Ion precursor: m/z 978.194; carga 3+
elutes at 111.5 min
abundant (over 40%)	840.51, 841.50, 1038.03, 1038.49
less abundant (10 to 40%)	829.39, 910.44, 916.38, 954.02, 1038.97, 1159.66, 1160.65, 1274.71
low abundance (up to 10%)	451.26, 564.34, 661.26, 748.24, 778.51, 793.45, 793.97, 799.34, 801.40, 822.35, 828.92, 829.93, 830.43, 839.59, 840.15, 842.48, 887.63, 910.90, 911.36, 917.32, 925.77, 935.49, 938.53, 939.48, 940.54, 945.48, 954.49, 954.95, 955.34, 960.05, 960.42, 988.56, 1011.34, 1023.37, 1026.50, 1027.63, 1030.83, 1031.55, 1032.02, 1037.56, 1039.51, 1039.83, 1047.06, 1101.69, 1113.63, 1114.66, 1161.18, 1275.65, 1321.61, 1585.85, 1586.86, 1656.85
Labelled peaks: 451.26 y1 +K[TMTpro]; 840.51 y4 +PYE; 939.48 y5 +V; 1026.50 y6 +S; 1113.63 y7 +S; 887.63 y13++; 1101.69 y17++; 1159.66 b8; 1274.71 b9 +D; 1585.85 b12 +PDV; 793.45 b12++; 1656.85 b13 +A; 829.39 b13++; 910.44 b14++ +Y; 954.02 b15++ +S; 1047.06 b17++ +SV; 988.56 b16-H2O++; 1038.03 b17-H2O++; 841.50 y4 iso1; 940.54 y5 iso1; 1027.63 y6 iso1; 1114.66 y7 iso1; 1160.65 b8 iso1; 1275.65 b9 iso1; 1586.86 b12 iso1
Ranking:
1. [TMTpro]-LVVDLTDVDPDVAYSSVPYEK[TMTpro] (0.99)
Elemental formula: C121[13C]14H212N24[15N]4O43 | Theoretical neutral mass: 2931.5614 Da | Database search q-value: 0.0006

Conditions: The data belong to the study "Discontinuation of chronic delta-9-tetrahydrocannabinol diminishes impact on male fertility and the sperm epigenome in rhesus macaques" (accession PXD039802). Sample organism: Macaca mulatta. The sample: run type: fraction series; material: seminal fluid; mixed conditions: pre-THC, moderate THC, heavy THC and post-discontinuation samples plus pooled reference. The peptides come from proteins digested with trypsin. Instrument for these spectra: Orbitrap Fusion. Expect fragment mass errors of up to 0.5 m/z.